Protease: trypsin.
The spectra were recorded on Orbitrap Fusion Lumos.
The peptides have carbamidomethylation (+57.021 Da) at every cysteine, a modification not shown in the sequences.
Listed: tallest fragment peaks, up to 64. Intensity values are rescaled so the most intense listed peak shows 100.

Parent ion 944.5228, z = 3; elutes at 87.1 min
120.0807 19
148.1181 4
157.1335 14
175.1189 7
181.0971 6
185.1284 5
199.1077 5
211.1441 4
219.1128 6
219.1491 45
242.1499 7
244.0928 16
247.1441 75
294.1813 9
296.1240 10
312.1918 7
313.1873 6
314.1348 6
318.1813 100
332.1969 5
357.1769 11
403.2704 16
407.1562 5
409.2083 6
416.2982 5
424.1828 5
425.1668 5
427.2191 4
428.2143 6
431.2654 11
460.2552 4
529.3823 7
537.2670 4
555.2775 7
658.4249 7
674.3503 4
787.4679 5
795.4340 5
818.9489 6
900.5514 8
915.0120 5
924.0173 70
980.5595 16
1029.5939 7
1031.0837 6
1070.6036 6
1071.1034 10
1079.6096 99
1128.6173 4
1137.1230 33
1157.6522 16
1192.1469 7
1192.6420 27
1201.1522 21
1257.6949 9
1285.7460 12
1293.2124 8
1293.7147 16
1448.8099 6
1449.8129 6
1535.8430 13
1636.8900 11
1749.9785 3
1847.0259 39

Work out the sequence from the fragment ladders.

With a charge of 3+, the precursor at m/z 944.5228 amounts to 2830.547 Da as a neutral molecule.

y series | from C-terminus | start H2O + H+ (19.018):
y1 175.1189: +156.1011 = R
y3 416.2982: +241.1793 = a mass that would fit K + L/I
y4 529.3823: +113.0841 = L/I
y5 658.4249: +129.0426 = E
y6 787.4679: +129.0430 = E
y7 900.5514: +113.0835 = L/I
y8 1029.5939: +129.0425 = E
y9 1157.6522: +128.0583 = Q
y10 1285.7460: +128.0938 = K
y11 1448.8099: +163.0639 = Y
y12 1535.8430: +87.0331 = S
y13 1636.8900: +101.0470 = T
y14 1749.9785: +113.0885 = L/I
y15 1847.0259: +97.0474 = P
Mass difference, last y ion to MH+: 984.53 = an unresolved gap

The b series is read from the N-terminus and starts from a proton (1.007):
b2 247.1441: +246.1368 = a mass that would fit F + V
b3 318.1813: +71.0372 = A
b4 431.2654: +113.0841 = L/I
b6 674.3503: +243.0849 = a mass that would fit D + Q, or E + N, or G + W

From b 674.3503, y 1847.0259 and the neutral mass: 311.18 = an unresolved gap

Combined: [gap 246.1368]AL[gap 243.0849][gap 311.18]PLTSYKQELEEL[gap 241.1793]R. These steps give only the mass of each gap. Read L as L or I.

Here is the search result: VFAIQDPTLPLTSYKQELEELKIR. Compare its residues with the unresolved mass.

VF accounts for the 246.1368 gap (calc. 246.137).
QD accounts for the 243.0849 gap (calc. 243.086).
PTL accounts for the 311.18 gap (calc. 311.185).
KI accounts for the 241.1793 gap (calc. 241.179).
Calculated mass 2830.548 Da; observed 2830.547 Da.

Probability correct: 99%
Explained peaks: b3+ 318.1813, y18++ 1079.6096, b2+ 247.1441, y15++ 924.0173, a2+ 219.1491, y15+ 1847.0259, y19++ 1137.1230, y20-NH3++ 1192.6420, y20++ 1201.1522, imm F 120.0807, int. QD 244.0928, y9+ 1157.6522, a4+ 403.2704, y16++ 980.5595, y22++ isotope 1293.7147, int. AI-CO 157.1335, y12+ 1535.8430, y10+ 1285.7460, y13+ 1636.8900, int. IQD 357.1769, b4+ 431.2654, y18-NH3++ 1071.1034, int. DPT-H2O 296.1240, int. PTL-H2O 294.1813, y21++ 1257.6949, y22++ 1293.2124, y7+ 900.5514, y4+ 529.3823, y8+ 1029.5939, int. PTL 312.1918, int. IQ 242.1499, y20-H2O++ 1192.1469, y1+ 175.1189, y5+ 658.4249, int. DPT 314.1348, int. FA 219.1128, y18-H2O++ 1070.6036, int. AIQ 313.1873, y17++ 1031.0837, y13++ 818.9489, y11+ isotope 1449.8129, int. AIQD 428.2143, int. PT-H2O 181.0971, y11+ 1448.8099, y3+ 416.2982, y6+ 787.4679, int. PT 199.1077, y15-H2O++ 915.0120, int. FAI 332.1969, int. AI 185.1284, b6+ 674.3503, y19-NH3++ 1128.6173, int. LP 211.1441, int. DPTL 427.2191, int. FAIQ 460.2552, y14+ 1749.9785